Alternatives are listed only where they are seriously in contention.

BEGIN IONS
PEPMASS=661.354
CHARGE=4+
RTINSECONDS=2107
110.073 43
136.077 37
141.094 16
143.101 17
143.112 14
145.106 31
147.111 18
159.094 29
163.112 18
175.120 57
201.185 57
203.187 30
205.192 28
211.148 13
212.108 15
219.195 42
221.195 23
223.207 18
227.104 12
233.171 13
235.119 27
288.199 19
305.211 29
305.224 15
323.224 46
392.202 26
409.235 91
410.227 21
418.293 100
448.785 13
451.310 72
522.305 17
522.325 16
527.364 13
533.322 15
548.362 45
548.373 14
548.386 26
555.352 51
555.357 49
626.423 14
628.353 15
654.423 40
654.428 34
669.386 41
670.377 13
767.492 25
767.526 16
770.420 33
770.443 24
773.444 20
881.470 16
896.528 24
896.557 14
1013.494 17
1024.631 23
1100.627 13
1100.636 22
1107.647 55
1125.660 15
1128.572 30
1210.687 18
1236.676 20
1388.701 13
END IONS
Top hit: [+304.2054]-IHVIEQTEFIDDQTFLPHR
Conf.: 99%
Other candidates: -
Mods: an iTRAQ 8-plex tag on the N-terminus | Chemical formula: C113[13C]7H184N31[15N]O35 | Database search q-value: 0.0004 | Protein: Rho GTPase activating protein 5 (ARHGAP5, A0ABI7X6U3) | Taxon: Felis catus | Measured neutral mass: 2641.387 Da | Order not fixed by the main ion series: I4-E5, Q6-T7, F9-Q13, P17-H18
Peak assignments: imm H = 110.07; y1 = 175.12; tag ion = 305.21; y3-17 = 392.20; y3 = 409.24; b1 = 418.29; b5(2+) = 448.79; y4 = 522.31; a2 = 527.36; b2 = 555.36; a3 = 626.42; b3 = 654.42; y5 = 669.39; y6 = 770.42; y7-17 = 881.47; b5 = 896.56; b7-18 = 1107.65; b7 = 1125.66; b8-18 = 1236.68; y11 = 1388.70

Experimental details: Sample from Felis catus. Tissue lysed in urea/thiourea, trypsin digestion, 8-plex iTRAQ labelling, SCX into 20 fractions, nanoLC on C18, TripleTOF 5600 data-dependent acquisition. Recorded for this sample: time: 7 days post-infection. Cleaved with trypsin. Spectra from TripleTOF 5600.